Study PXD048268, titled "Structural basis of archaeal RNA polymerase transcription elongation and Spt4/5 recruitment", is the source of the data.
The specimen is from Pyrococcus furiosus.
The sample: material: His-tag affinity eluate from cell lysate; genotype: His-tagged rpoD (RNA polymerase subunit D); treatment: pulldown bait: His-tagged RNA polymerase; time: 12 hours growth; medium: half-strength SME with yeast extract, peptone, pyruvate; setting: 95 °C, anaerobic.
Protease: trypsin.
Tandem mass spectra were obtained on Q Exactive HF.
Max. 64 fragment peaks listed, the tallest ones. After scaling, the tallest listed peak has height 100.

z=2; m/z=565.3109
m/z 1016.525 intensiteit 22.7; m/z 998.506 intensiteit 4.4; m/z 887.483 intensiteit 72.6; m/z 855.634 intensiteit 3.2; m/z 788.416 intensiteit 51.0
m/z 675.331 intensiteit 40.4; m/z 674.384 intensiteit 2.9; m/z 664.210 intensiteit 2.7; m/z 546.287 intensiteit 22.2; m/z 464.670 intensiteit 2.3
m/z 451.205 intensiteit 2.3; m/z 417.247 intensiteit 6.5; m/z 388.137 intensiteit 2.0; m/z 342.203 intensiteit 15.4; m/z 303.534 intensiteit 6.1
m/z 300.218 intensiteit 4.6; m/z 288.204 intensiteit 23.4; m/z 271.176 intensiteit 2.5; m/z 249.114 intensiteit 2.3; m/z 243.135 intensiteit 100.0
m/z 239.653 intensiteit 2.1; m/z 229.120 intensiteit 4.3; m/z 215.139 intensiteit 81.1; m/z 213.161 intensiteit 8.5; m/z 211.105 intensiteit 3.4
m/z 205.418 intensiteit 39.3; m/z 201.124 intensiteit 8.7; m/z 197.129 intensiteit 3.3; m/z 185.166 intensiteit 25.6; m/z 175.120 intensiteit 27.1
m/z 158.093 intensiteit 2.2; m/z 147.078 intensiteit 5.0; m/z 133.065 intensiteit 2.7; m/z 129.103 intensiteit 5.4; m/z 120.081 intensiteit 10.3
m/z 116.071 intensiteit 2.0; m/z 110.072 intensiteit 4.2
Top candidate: IVEIENGEVK
Match probability: 65%
Next best: IVIEENGEVK [10%]; another sequence or form [25%]
Two adjacent residues could be the other way round.
Explained peaks, taking the likeliest candidate:
* 129.10 = y1-H2O
* 185.17 = a2
* 213.16 = b2
* 342.20 = b3
* 546.29 = y5
* 675.33 = y6
* 788.42 = y7
* 1016.53 = y9